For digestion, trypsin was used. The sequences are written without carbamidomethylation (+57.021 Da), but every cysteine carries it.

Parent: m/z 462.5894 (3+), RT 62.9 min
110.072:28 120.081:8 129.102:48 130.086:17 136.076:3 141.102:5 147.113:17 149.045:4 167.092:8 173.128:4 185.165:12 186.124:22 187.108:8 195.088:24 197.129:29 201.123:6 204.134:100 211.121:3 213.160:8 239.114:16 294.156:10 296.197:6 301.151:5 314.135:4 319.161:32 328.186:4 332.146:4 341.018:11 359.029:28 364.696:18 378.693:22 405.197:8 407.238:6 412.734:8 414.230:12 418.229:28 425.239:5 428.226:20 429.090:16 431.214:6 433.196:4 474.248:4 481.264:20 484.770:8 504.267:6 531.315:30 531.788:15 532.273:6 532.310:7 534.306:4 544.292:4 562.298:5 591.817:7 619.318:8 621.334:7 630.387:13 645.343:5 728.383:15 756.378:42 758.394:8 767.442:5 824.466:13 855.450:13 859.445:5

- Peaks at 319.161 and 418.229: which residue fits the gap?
  Difference 99.068, in line with valine (V) (residue mass 99.068).

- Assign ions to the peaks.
  y1 = 147.113; y2 = 204.134; y3 = 319.161; y4 = 418.229; y5 = 531.315; y6 = 630.387; y7 = 767.442; y8 = 824.466; y8^2 = 412.734; y9^2 = 481.264; y10^2 = 531.788; b4 = 425.239; b5 = 562.298; b6 = 619.318; b7 = 756.378; b7^2 = 378.693; b8 = 855.450; b8^2 = 428.226; b9^2 = 484.770; b10^2 = 534.306; b11^2 = 591.817; y1-18 = 129.102; y1-17 = 130.086; y2-18 = 186.124; y2-17 = 187.108; y3-18 = 301.151; b5-18 = 544.292; a2 = 197.129; a3 = 296.197; a7 = 728.383; HG-28 internal = 167.092; VT-28 internal = 173.128; LV-28 internal = 185.165; HG internal = 195.088; VT internal = 201.123; LV internal = 213.160; TH internal = 239.114; GHV internal = 294.156; LVD internal = 328.186; HGH internal = 332.146; GHVL internal = 407.238; HGHV internal = 431.214; THGH internal = 433.196; imm. H = 110.072

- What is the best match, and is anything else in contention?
  [-17.0265]-QLVTHGHVLVDGK
Confidence in the match: 99%
Other candidates: none

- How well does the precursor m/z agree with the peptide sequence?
  Theoretical m/z 462.5894; mass error +0.1 ppm.

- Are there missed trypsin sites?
  No, none.

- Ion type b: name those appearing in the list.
  b4, b5, b6, b7, b8, b9, b10 and b11.